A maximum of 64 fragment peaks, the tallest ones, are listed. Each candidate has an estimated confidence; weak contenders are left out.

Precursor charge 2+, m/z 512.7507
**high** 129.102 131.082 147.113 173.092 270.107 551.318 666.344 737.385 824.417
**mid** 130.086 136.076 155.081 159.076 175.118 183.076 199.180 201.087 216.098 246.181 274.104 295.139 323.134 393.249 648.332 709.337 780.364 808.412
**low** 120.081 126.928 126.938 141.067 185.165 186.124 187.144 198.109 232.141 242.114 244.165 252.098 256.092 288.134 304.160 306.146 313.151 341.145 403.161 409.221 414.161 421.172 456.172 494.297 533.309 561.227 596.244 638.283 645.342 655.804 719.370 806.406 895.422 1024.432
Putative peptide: EASADGTFVK
Probability: 0.99
Next best: n/a
Theoretical neutral mass: 1023.4873 Da
Backbone bonds with an ion: 8 of 9
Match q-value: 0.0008
Order not shown by the fragments: E1-A2
Annotation: 120.081 = imm. F; 129.102 = y1-H2O; 130.086 = y1-NH3; 131.082 = int. AS-CO; 141.067 = int. AS-H2O; 147.113 = y1; 159.076 = int. AS; 173.092 = a2; 183.076 = b2-H2O; 201.087 = b2; 246.181 = y2; 256.092 = int. SAD-H2O; 270.107 = b3-H2O; 274.104 = int. SAD; 288.134 = int. GTF-H2O; 306.146 = int. GTF; 341.145 = b4-H2O; 393.249 = y3; 421.172 = int. DGTF; 456.172 = b5-H2O; 494.297 = y4; 533.309 = y5-H2O; 551.318 = y5; 648.332 = y6-H2O; 666.344 = y6; 719.370 = y7-H2O; 737.385 = y7; 806.406 = y8-H2O; 824.417 = y8

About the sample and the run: Species of origin: Stylophora pistillata. The protein sample was treated with trypsin for digestion. Fragmentation | HCD.